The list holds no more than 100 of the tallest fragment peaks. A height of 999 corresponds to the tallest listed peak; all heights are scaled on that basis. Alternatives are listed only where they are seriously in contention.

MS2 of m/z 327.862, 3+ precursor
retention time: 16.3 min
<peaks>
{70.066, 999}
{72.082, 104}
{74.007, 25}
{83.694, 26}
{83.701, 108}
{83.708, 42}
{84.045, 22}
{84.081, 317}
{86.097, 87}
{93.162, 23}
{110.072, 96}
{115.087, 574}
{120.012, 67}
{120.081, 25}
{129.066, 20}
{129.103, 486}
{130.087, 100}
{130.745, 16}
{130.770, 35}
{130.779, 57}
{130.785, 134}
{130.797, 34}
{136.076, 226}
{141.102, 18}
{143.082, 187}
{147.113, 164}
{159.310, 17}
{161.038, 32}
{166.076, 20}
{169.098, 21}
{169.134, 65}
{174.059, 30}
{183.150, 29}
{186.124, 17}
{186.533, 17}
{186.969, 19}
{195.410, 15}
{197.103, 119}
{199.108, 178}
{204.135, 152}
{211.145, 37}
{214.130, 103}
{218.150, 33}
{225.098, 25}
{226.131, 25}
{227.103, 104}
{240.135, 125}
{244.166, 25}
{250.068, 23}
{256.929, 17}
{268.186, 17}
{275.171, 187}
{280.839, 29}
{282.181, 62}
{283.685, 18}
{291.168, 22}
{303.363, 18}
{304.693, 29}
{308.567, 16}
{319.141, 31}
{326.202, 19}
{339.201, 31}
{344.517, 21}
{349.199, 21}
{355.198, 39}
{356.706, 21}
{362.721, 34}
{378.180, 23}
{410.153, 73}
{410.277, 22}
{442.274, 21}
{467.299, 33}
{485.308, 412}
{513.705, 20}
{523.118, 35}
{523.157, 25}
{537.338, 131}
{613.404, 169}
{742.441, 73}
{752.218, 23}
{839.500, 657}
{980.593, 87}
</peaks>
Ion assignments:
147.113 y1 +K
204.135 y2 +G
275.171 y3 +A
485.308 y5 +PL
613.404 y6 +K
742.441 y7 +E
839.500 y8 +P
143.082 b2 +AA
240.135 b3 +P
129.103 y1-H2O
130.087 y1-NH3
186.124 y2-H2O
362.721 y7-H2O++
115.087 a2
129.066 internal AG
141.102 internal AP-CO
169.098 internal AP
183.150 internal PL-CO
199.108 internal PE-CO
211.145 internal PL
227.103 internal PE
282.181 internal PLA
339.201 internal PLAG
355.198 internal PEK
410.277 internal KPLA
70.066 Imm-P
84.045 Imm-E-H2O
84.081 Imm-K-NH3
86.097 Imm-L/I
Potential peptides: {"AAPEKPLAGK": "99%"}
Molecular formula: C44H76N12O13 | Monoisotopic mass: 980.5655 Da | Share of listed intensity explained: 70% | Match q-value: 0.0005 | Protein match: Histone H1.1 (H1-1, Q02539) | Protein's organism: Homo sapiens | Precursor neutral mass: 980.564 Da | Residues whose order the peaks leave open: P6-L7

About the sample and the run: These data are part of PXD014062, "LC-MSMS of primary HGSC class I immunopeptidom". The biological source of the sample is Homo sapiens. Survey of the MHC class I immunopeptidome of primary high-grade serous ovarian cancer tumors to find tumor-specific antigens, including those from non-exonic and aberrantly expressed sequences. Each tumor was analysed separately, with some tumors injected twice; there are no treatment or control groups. Recorded for this sample: material: ovarian tumor tissue; clinical group: high-grade serous ovarian carcinoma; extract: MHC class I immunoprecipitated peptides (W6/32). Undigested sample; no protease applied. Mass spectrometer: Q Exactive HF.